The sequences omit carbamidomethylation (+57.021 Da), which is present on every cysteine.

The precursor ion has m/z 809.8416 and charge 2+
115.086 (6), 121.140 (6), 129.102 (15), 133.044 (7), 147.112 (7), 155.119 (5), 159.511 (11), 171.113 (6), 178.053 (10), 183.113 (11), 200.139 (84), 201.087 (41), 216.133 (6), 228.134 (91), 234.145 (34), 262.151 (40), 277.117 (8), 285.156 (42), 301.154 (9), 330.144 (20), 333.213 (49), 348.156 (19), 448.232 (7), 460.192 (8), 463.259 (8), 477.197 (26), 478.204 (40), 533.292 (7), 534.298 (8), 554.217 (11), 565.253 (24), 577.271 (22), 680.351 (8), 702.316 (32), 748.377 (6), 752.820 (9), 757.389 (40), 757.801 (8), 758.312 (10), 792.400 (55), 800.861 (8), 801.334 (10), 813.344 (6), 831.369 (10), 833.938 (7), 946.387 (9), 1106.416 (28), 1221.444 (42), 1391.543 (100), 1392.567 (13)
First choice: NLGLDCDEHSSESR
Certainty: 0.99
Monoisotopic mass: 1617.6689 Da | Precursor error: -0.2 ppm | Intensity explained: 49% | Cleavages seen: 9 of 13 | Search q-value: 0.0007 | Organism: Homo sapiens | Residues the ladder does not order: D7-E8, S10-E12, S13-R14
Interpreted peaks: 133.04 Imm-C(cam); 171.11 int LG; 200.14 a2; 228.13 b2; 262.15 y2; 285.16 b3; 565.25 y5; 702.32 y6; 752.82 y13 2+; 801.33 precursor-NH3 2+; 813.34 y7-H2O; 946.39 y8; 1106.42 y9; 1221.44 y10; 1391.54 y12

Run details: Organism(s): Homo sapiens. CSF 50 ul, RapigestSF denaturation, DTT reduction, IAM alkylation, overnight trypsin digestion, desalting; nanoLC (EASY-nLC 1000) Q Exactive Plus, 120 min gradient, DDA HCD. Sample details: material: cerebrospinal fluid. Protease: trypsin. Where isotope peaks gave a fragment's charge, it was converted to its singly charged m/z.